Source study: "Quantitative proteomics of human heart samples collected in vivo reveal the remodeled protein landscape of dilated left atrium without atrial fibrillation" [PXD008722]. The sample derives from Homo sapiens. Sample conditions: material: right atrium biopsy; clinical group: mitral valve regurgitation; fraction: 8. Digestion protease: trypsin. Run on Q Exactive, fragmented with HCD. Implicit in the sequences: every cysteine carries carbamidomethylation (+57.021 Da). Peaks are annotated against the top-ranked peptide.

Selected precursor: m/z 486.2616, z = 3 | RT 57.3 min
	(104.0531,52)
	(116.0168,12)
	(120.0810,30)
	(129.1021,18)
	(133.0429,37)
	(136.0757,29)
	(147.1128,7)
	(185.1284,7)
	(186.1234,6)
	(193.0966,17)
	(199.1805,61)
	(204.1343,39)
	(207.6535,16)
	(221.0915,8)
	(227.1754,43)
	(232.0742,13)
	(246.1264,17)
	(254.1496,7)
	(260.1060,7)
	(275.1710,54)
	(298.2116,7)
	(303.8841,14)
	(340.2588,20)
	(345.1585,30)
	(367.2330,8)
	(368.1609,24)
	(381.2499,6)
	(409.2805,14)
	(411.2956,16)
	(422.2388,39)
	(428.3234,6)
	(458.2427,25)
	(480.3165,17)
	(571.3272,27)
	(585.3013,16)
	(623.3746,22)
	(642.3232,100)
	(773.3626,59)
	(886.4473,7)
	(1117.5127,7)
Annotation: {"147.11": "y1", "204.13": "y2", "275.17": "y3", "422.24": "y4", "585.30": "y5", "642.32": "y6", "773.36": "y7", "886.45": "y8", "1117.51": "y10", "227.18": "b2", "340.26": "b3", "411.30": "b4", "571.33": "b5", "129.10": "y1-H2O", "186.12": "y2-H2O", "199.18": "a2", "185.13": "int(LA)", "193.10": "int(GY-CO)", "221.09": "int(GY)", "232.07": "int(AC)", "298.21": "int(ILA)", "345.16": "int(LAC)", "368.16": "int(GYF)", "458.24": "int(ILAC)", "104.05": "imm. M", "120.08": "imm. F", "133.04": "imm. C(cam)", "136.08": "imm. Y"}
Top hit: LILACIMGYFAGK
Reliability: almost certain
Mods: only the fixed ones
Calculated mass: 1455.7618 Da
Matched intensity: 84%
Backbone bonds with an ion: 11 of 12
Protein match: OCIA domain-containing protein 1 (OCIAD1, Q9NX40)
Location: 79-91
Order taken from the database: none